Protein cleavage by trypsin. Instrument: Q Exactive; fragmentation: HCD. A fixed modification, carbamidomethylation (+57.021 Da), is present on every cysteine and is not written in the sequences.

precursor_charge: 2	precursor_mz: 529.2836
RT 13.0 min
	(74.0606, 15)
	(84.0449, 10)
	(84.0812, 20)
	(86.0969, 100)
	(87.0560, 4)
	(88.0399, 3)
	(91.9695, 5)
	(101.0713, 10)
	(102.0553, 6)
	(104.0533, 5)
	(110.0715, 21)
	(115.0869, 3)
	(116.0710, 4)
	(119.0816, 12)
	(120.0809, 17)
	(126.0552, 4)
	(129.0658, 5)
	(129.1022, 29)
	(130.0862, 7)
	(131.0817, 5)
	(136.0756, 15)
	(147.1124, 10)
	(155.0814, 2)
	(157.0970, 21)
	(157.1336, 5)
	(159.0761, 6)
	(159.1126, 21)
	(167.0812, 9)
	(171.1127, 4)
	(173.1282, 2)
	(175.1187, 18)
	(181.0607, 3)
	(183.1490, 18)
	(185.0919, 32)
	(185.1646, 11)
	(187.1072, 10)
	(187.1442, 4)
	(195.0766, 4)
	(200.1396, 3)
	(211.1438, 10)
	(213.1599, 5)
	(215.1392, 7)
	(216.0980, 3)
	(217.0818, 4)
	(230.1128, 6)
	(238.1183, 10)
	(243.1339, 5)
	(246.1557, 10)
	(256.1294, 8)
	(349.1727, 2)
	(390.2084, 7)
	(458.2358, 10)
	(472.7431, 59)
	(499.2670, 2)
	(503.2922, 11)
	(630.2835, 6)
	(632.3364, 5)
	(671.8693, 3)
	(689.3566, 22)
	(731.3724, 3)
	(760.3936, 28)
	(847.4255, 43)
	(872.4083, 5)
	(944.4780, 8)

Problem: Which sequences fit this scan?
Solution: IPSAGEINTR
Estimated probability: 90%

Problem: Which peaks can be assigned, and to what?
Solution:
| m/z | ion |
|---|---|
| 175.1187 | y(1) |
| 390.2084 | y(3) |
| 503.2922 | y(4) |
| 632.3364 | y(5) |
| 689.3566 | y(6) |
| 760.3936 | y(7) |
| 847.4255 | y(8) |
| 944.4780 | y(9) |
| 472.7431 | y(9)^2 |
| 211.1438 | b(2) |
| 183.1490 | a(2) |
| 101.0713 | internal AG-CO |
| 129.0658 | internal AG |
| 131.0817 | internal SA-CO |
| 157.0970 | internal PS-CO |
| 159.0761 | internal SA |
| 167.0812 | internal PS-H2O |
| 185.0919 | internal PS |
| 215.1392 | internal EI-CO |
| 216.0980 | internal NT |
| 238.1183 | internal PSA-H2O |
| 243.1339 | internal EI |
| 256.1294 | internal PSA |
| 74.0606 | T immonium |
| 84.0449 | E-H2O immonium |
| 86.0969 | L/I immonium |
| 87.0560 | N immonium |
| 102.0553 | E immonium |

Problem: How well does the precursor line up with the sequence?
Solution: Calculation gives m/z 529.2855, hence an error of -3.5 ppm.

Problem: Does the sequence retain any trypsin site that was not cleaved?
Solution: Zero.

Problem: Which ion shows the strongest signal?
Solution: That's L/I immonium at m/z 86.0969, in other words the immonium ion of leucine or isoleucine.